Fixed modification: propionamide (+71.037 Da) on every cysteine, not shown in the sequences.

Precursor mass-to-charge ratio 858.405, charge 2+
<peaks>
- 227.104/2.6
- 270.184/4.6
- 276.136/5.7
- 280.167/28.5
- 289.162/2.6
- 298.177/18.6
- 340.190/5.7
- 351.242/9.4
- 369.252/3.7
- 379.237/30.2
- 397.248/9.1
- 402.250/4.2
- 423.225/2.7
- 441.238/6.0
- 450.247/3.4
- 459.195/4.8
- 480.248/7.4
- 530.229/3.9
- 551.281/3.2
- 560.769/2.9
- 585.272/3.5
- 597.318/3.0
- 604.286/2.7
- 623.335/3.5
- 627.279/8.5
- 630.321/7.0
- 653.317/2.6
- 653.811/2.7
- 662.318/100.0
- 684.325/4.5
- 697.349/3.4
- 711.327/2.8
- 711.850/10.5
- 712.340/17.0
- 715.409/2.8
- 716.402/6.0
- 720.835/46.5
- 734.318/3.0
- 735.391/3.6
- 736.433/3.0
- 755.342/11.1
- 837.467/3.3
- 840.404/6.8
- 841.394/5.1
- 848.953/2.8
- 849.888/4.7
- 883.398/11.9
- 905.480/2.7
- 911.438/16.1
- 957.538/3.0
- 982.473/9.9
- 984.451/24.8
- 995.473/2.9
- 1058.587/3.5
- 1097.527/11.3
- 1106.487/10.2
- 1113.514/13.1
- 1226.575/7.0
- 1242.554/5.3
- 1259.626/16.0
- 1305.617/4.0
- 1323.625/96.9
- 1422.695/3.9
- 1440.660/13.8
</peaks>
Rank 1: FQPTEMAAQDFFQR [high, 99%]
Modified residues: none
Elemental formula: C77H110N20O23S
Monoisotopic mass: 1714.7773 Da
Intensity explained: 23%
Taxon: Homo sapiens
Matched peaks: 450.247 is y3 +FQR; 597.318 is y4 +F; 712.340 is y5 +D; 840.404 is y6 +Q; 911.438 is y7 +A; 982.473 is y8 +A; 1113.514 is y9 +M; 1242.554 is y10 +E; 1440.660 is y12 +PT; 720.835 is y12++; 276.136 is b2 +FQ; 734.318 is b6; 585.272 is b5-H2O; 849.888 is precursor-NH3++; 459.195 is int. PTEM; 530.229 is int. PTEMA

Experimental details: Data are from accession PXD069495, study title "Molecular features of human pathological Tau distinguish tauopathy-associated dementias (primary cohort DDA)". The sample was prepared from Homo sapiens. Protein digestion was performed with trypsin. Instrument = timsTOF Pro.